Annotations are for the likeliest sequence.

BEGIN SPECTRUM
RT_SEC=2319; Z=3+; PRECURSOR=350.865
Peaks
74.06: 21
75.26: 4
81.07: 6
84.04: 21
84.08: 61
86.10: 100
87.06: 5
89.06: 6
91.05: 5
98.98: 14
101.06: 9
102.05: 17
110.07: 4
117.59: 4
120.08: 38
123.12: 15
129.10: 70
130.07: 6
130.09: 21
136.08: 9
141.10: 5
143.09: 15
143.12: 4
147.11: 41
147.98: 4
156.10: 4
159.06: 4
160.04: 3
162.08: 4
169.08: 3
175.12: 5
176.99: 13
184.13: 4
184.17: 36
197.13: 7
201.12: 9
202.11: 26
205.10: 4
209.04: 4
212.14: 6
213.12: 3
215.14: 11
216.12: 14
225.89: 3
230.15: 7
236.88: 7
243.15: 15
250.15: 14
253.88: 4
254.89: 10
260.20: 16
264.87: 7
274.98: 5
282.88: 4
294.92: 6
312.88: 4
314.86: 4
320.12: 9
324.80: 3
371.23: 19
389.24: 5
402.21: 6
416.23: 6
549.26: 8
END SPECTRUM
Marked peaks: 147.11 = y1 | 74.06 = y1^2 | 260.20 = y2 | 389.24 = y3 | 230.15 = b2 | 549.26 = b5 | 129.10 = y1-18 | 130.09 = y1-17 | 371.23 = y3-18 | 212.14 = b2-18 | 213.12 = b2-17 | 416.23 = b4-18 | 320.12 = internal FGD | 84.04 = imm. E-18 | 84.08 = imm. K-17 | 86.10 = imm. L/I | 102.05 = imm. E | 120.08 = imm. F
Best candidate: TKFGDIEIK
How sure: 99%
Matched intensity: 57%
Cleavages seen: 5 of 8
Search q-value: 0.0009
Source protein: Peptidyl-prolyl cis-trans isomerase (ppiA, A0A0K2G8B9)
Location: 59-67
Precursor neutral mass: 1049.573 Da
Residues the ladder does not order: T1-K2, F3-D5

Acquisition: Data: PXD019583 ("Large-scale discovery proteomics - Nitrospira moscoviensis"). Taxonomy: Nitrospira moscoviensis. Sample details: run type: fraction series; strain: M-1; genome: NZ_CP011801.1; material: cells; medium: NOB mineral salts medium with nitrite; setting: membrane bioreactor, steady state; extract: soluble protein fraction, high pH reversed-phase fractionated; fraction: high pH fraction 3. Proteolytic enzyme: trypsin. Source instrument: Q Exactive.